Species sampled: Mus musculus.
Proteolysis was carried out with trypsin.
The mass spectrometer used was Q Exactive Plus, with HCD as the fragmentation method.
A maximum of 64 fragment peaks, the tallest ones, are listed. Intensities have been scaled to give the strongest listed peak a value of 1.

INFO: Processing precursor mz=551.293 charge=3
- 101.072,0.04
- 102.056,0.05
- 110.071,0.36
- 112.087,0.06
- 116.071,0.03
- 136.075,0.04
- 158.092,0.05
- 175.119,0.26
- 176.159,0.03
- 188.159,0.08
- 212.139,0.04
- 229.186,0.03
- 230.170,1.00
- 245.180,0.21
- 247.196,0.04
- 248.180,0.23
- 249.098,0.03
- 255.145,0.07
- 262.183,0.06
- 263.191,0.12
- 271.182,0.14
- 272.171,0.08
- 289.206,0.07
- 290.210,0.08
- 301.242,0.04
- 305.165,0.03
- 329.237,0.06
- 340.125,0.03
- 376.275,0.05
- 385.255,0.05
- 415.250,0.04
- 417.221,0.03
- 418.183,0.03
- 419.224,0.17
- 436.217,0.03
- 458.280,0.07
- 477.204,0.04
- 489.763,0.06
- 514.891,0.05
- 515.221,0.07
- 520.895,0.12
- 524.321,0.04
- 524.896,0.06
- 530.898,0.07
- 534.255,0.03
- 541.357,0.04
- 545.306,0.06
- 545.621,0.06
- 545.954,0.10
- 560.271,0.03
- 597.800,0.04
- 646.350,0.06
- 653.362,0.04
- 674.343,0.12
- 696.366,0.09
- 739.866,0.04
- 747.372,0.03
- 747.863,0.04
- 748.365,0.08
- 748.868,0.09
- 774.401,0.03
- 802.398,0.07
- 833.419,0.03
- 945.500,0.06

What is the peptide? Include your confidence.
[TMT6plex]-VESEQHGDRLPR
Est. probability: 99%
Runners-up: nothing close

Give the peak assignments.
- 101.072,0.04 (Q immonium)
- 102.056,0.05 (E immonium)
- 110.071,0.36 (H immonium)
- 112.087,0.06 (R-NH3 immonium)
- 116.071,0.03 (?)
- 136.075,0.04 (?)
- 158.092,0.05 (y1-NH3)
- 175.119,0.26 (y1)
- 176.159,0.03 (?)
- 188.159,0.08 (?)
- 212.139,0.04 (?)
- 229.186,0.03 (?)
- 230.170,1.00 (tag ion)
- 245.180,0.21 (?)
- 247.196,0.04 (?)
- 248.180,0.23 (?)
- 249.098,0.03 (?)
- 255.145,0.07 (y2-NH3)
- 262.183,0.06 (?)
- 263.191,0.12 (?)
- 271.182,0.14 (y4++)
- 272.171,0.08 (y2)
- 289.206,0.07 (?)
- 290.210,0.08 (?)
- 301.242,0.04 (a1)
- 305.165,0.03 (?)
- 329.237,0.06 (b1)
- 340.125,0.03 (?)
- 376.275,0.05 (?)
- 385.255,0.05 (y3)
- 415.250,0.04 (?)
- 417.221,0.03 (y7-NH3++)
- 418.183,0.03 (?)
- 419.224,0.17 (?)
- 436.217,0.03 (?)
- 458.280,0.07 (b2)
- 477.204,0.04 (?)
- 489.763,0.06 (y8++)
- 514.891,0.05 (?)
- 515.221,0.07 (?)
- 520.895,0.12 (?)
- 524.321,0.04 (?)
- 524.896,0.06 (?)
- 530.898,0.07 (?)
- 534.255,0.03 (?)
- 541.357,0.04 (y4)
- 545.306,0.06 (?)
- 545.621,0.06 (precursor-NH3+++)
- 545.954,0.10 (precursor-NH3+++ M+1)
- 560.271,0.03 (?)
- 597.800,0.04 (y10++)
- 646.350,0.06 (?)
- 653.362,0.04 (?)
- 674.343,0.12 (?)
- 696.366,0.09 (?)
- 739.866,0.04 (?)
- 747.372,0.03 (?)
- 747.863,0.04 (?)
- 748.365,0.08 (?)
- 748.868,0.09 (?)
- 774.401,0.03 (?)
- 802.398,0.07 (?)
- 833.419,0.03 (?)
- 945.500,0.06 (?)

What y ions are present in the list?
y1, y2, y3, y4, y8 and y10.

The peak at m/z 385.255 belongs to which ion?
At m/z 385.255: y3, corresponding to the last 3 residues (LPR), charge 1+.

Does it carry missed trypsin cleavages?
1; cleavage was missed after R9.